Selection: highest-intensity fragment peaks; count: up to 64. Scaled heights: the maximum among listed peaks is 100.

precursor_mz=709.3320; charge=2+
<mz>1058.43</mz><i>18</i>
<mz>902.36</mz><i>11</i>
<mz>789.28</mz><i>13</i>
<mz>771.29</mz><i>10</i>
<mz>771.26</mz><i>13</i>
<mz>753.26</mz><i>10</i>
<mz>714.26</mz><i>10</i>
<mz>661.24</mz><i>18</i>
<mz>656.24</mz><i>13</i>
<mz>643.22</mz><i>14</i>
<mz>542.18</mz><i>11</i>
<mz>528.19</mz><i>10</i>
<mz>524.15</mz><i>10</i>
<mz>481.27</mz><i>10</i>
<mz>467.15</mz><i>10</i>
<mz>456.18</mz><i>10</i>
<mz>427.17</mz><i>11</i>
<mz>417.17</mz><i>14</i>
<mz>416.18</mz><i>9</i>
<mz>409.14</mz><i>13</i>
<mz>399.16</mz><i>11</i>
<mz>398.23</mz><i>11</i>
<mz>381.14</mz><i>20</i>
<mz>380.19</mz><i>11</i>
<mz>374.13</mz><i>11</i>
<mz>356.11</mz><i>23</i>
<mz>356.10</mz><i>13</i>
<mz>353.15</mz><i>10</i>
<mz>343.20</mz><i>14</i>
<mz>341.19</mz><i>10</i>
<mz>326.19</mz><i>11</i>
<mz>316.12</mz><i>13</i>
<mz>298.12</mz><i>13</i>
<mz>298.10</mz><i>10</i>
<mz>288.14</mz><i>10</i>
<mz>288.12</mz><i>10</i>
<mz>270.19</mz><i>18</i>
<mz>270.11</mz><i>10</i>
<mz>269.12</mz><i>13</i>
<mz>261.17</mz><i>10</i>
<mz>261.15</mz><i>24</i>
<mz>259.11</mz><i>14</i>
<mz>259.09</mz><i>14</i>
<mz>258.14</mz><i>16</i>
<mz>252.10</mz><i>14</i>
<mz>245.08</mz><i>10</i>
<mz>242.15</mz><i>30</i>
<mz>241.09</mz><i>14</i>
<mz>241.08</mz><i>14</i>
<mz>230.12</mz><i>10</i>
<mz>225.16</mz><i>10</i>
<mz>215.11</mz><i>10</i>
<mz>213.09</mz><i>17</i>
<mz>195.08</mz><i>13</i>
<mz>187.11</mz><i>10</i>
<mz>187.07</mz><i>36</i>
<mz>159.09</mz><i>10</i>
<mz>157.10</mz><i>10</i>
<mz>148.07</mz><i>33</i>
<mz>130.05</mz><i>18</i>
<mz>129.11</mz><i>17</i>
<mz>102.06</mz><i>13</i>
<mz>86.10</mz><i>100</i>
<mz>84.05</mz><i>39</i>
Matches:
1. GVIQTGEEEDVIE [99%]
Mods: none; Calculated mass: 1416.6620 Da; Error: -8.9 ppm; Share of listed intensity explained: 16%; Backbone bonds with an ion: 6 of 12; Species: Helicobacter pylori; Measured neutral mass: 1416.649 Da
Peak identities:
ion	m/z
y1	148.07
y2	261.15
b2	157.10
b3	270.19
b4	398.23
b10	1058.43
y1-H2O	130.05
b5-H2O	481.27
a2	129.11

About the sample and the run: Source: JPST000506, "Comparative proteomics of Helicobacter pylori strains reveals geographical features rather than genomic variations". The sample was digested using trypsin.